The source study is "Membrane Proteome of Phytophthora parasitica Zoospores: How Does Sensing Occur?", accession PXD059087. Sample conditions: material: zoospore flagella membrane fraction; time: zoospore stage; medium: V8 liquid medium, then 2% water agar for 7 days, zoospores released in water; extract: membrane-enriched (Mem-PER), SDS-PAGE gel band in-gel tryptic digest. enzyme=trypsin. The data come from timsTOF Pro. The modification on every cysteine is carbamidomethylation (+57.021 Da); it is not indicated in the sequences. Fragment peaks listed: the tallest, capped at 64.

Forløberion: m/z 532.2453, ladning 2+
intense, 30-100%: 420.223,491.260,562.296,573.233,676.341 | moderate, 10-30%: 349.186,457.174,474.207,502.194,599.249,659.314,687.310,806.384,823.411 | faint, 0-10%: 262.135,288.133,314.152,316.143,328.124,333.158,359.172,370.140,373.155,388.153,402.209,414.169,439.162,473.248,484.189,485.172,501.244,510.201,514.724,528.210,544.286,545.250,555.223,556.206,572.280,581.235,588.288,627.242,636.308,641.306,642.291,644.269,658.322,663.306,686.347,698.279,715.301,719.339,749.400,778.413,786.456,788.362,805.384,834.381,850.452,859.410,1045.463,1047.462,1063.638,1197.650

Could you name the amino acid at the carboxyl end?
R, arginine.

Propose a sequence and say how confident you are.
(pyro)-QEFNAAASSR 0.99

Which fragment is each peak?
y3 at 349.186, y4 at 420.223, y5 at 491.260, y6 at 562.296, y7 at 676.341, y8 at 823.411, b3 at 388.153, b4 at 502.194, b5 at 573.233, b6 at 644.269, b7 at 715.301, y4-H2O at 402.209, y5-H2O at 473.248, y6-H2O at 544.286, y7-NH3 at 659.314, y8-NH3 at 806.384, b3-H2O at 370.140, b4-H2O at 484.189, b4-NH3 at 485.172, b5-H2O at 555.223, b5-NH3 at 556.206, b6-NH3 at 627.242, b7-NH3 at 698.279, a7 at 687.310, int. FNA at 333.158

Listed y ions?
y3, y4, y5, y6, y7 and y8.

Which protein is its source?
Superoxide dismutase (L917_16953, W2KF70), residues 115 to 124 (shared; other genes: 1).